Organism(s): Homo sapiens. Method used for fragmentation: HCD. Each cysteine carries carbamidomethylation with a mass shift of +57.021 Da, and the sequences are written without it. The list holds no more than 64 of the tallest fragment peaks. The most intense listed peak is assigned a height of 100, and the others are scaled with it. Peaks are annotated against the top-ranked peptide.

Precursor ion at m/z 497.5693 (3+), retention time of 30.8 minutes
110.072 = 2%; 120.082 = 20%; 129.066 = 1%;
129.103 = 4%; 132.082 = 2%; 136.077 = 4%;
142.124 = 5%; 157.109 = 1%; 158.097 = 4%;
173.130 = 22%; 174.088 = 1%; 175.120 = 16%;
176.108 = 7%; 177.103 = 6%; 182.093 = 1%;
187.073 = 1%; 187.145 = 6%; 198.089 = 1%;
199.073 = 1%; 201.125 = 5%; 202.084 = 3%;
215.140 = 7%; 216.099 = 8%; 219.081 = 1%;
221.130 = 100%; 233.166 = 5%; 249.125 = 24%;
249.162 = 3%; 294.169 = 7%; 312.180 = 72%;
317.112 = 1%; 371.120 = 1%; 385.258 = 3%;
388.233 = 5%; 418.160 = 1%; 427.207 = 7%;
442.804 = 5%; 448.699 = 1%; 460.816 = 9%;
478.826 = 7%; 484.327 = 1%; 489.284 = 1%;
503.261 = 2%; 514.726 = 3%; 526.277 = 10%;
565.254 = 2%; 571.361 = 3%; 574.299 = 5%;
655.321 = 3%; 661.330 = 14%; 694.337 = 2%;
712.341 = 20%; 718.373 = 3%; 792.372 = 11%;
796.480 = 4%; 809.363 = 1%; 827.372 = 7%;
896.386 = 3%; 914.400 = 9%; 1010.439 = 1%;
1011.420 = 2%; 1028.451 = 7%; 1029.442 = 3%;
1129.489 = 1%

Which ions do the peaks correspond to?
y1: 175.12
y2: 312.18
y3: 427.21
y4: 526.28
y5: 655.32
y6: 712.34
y7: 827.37
y8: 914.40
y9: 1028.45
y9^2: 514.73
y10: 1129.49
y10^2: 565.25
b2: 249.13
y1-H2O: 157.11
y2-H2O: 294.17
y6-H2O: 694.34
y7-H2O: 809.36
y8-H2O: 896.39
y8-H2O^2: 448.70
y9-H2O: 1010.44
y9-NH3: 1011.42
a2: 221.13
int. NS-CO: 174.09
int. GE: 187.07
int. IT-CO: 187.15
int. TN-H2O: 198.09
int. NS: 202.08
int. IT: 215.14
int. TN: 216.10
int. NSN[Deamidated]: 317.11
int. TNSN[Deamidated]: 418.16
imm. H: 110.07
imm. F: 120.08

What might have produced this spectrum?
TFITNSN[Deamidated]GEVDHR, confident, 99%